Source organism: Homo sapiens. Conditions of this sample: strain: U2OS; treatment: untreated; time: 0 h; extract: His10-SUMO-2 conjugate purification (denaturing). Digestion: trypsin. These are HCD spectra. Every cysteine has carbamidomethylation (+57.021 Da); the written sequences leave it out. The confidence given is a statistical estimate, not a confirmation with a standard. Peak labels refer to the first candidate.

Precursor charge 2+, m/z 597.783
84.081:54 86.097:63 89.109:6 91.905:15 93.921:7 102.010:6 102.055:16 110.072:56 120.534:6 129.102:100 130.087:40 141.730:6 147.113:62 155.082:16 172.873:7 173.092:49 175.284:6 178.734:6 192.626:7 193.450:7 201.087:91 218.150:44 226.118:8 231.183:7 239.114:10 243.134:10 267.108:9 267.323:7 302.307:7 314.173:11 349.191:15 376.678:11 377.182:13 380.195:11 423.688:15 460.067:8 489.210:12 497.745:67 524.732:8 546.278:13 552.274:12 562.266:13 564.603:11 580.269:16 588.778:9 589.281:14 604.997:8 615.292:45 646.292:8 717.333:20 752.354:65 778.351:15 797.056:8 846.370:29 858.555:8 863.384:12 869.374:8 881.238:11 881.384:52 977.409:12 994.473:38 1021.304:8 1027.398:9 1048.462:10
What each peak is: 147.113 y1 +K, 218.150 y2 +A, 349.191 y3 +M, 615.292 y5 +HE, 752.354 y6 +H, 376.678 y6^2+, 881.384 y7 +E, 994.473 y8 +I, 497.745 y8^2+, 562.266 y9^2+ +E, 201.087 b2 +AE, 314.173 b3 +I, 580.269 b5 +EH, 717.333 b6 +H, 846.370 b7 +E, 423.688 b7^2+, 977.409 b8 +M, 489.210 b8^2+, 1048.462 b9 +A, 524.732 b9^2+, 129.102 y1-H2O, 130.087 y1-NH3, 863.384 y7-H2O, 173.092 a2, 552.274 a5, 588.778 p-H2O^2+, 239.114 int. EH-CO, 243.134 int. EI, 267.108 int. EH, 380.195 int. IEH, 84.081 imm(K-NH3), 86.097 imm(L/I), 102.055 imm(E), 110.072 imm(H)
Candidate: AEIEHHEMAK, 0.99
Modifications: none | Intensity explained: 80% | Backbone bonds with an ion: 9 of 9 | From protein: Protein polybromo-1 (PBRM1, Q86U86) | Residues: 285-294 | Order not shown by the fragments: none